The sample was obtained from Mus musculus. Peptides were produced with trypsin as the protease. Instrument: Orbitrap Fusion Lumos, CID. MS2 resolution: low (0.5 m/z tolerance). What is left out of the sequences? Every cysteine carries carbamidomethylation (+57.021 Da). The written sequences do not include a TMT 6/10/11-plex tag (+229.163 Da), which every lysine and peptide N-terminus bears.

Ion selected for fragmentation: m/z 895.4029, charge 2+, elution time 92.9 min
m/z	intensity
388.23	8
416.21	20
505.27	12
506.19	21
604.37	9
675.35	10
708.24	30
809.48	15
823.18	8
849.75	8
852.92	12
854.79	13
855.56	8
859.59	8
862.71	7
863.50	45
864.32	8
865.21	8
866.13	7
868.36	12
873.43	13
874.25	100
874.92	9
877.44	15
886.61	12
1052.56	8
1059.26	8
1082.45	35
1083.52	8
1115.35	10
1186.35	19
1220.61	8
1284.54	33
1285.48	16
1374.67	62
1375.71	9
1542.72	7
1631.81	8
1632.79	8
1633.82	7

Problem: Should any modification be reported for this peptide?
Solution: The answer is no.

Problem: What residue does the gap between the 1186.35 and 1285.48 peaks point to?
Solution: gap=99.13; residue=valine (V); residue mass=99.07

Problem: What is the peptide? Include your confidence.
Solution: FQVAYEDSDCGNR
Match confidence: confident
Close rivals: none found

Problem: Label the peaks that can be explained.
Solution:
mz,ion
505.27,b2
506.19,y4
604.37,b3
675.35,b4
708.24,y6
823.18,y7
886.61,prec-H2O(2+)
1082.45,b7
1083.52,b7 iso1
1115.35,y9
1186.35,y10
1284.54,b9
1285.48,y11

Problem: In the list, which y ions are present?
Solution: y4, y6, y7, y9, y10 and y11.

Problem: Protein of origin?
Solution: Atrial natriuretic peptide receptor 3 (Npr3, P70180), residues 94 to 106.

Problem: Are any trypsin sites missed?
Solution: It has none.

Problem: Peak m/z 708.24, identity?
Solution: The peak at m/z 708.24 is the ion y6, which here means the last 6 residues (SDCGNR), charge 1+.